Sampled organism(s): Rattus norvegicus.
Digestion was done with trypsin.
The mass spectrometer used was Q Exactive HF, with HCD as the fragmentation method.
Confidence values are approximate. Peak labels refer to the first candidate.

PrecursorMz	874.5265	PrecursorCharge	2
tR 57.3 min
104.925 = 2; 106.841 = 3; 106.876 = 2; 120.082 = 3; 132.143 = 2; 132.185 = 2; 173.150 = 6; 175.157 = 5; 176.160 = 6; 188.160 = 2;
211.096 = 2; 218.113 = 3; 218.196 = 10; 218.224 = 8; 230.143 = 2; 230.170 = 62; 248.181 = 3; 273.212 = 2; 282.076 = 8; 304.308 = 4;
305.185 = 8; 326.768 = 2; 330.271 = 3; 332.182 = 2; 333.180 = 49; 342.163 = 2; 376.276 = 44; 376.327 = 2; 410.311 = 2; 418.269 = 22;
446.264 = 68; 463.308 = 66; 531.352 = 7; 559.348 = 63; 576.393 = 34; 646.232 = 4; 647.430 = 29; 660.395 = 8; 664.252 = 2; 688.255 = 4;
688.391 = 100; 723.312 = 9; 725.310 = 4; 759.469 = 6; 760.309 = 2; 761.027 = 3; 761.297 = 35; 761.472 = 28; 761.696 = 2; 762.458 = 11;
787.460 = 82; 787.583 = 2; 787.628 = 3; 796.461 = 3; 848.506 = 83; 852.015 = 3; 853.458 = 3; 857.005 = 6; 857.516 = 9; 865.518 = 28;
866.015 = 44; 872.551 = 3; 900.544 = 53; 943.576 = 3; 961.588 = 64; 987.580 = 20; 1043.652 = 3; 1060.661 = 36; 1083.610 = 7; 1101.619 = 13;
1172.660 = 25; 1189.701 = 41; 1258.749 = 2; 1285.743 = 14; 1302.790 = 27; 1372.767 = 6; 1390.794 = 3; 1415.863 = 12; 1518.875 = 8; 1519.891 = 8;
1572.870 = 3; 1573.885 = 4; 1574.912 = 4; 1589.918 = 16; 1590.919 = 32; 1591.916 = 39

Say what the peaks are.
376.28  y1 +K(+229.16)
463.31  y2 +S
576.39  y3 +L
647.43  y4 +A
761.47  y5 +N
848.51  y6 +S
961.59  y7 +L
1060.66  y8 +V
1189.70  y9 +E
1302.79  y10 +I
1415.86  y11 +I
333.18  b1 +(+229.16)-C
446.26  b2 +I
559.35  b3 +I
688.39  b4 +E
787.46  b5 +V
900.54  b6 +L
987.58  b7 +S
1101.62  b8 +N
1172.66  b9 +A
1285.74  b10 +L
1372.77  b11 +S
943.58  y7-H2O
1083.61  b8-H2O
305.19  a1
418.27  a2
531.35  a3
660.40  a4
759.47  a5
872.55  a6
865.52  parent-H2O^2+
866.02  parent-NH3^2+
230.17  tag ion

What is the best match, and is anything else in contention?
1) (+229.16)-CIIEVLSNALSK(+229.16): 0.99

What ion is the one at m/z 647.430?
At m/z 647.430 the ion is y4, which denotes the last 4 residues (ALSK), charge 1+.